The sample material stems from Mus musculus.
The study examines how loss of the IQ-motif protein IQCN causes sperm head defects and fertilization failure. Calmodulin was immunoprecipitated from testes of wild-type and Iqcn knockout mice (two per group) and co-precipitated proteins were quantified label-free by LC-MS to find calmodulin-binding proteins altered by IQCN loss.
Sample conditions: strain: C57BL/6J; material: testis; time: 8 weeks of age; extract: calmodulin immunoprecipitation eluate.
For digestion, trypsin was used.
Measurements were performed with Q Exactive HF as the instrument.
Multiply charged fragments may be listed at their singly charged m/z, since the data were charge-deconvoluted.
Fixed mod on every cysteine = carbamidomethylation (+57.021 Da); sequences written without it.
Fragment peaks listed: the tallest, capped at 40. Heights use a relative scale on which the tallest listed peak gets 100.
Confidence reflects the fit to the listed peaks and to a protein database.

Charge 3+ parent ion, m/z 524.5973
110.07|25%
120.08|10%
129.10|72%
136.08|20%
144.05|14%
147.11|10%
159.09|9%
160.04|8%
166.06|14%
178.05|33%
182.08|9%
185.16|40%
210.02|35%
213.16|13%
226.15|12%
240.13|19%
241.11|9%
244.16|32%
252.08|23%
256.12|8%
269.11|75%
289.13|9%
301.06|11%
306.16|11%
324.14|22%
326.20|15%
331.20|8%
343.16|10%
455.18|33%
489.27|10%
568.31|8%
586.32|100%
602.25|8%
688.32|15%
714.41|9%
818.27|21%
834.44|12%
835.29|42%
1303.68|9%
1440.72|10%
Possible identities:
  MHWFQQKPGTSPK (very strong, 99%)
Modifications: none | Elemental formula: C72H106N20O18S | Calculated monoisotopic mass: 1570.7715 Da | Mass error: -0.9 ppm | Intensity explained: 56% | Backbone bonds with an ion: 10 of 12 | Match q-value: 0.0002 | Precursor neutral mass: 1570.770 Da | Specificity: one end was not made by the enzyme | Order not fixed by the main ion series: G9-T10
Ion assignments:
imm. H 110.07
imm. F 120.08
y1-H2O 129.10
y1 147.11
imm. W 159.09
y2-H2O 226.15
a2 241.11
y2 244.16
b2 269.11
internal HW 324.14
y3 331.20
internal PGTS 343.16
b3 455.18
y5 489.27
y6-H2O 568.31
y6 586.32
b4 602.25
y7 714.41
y11 1303.68
y12 1440.72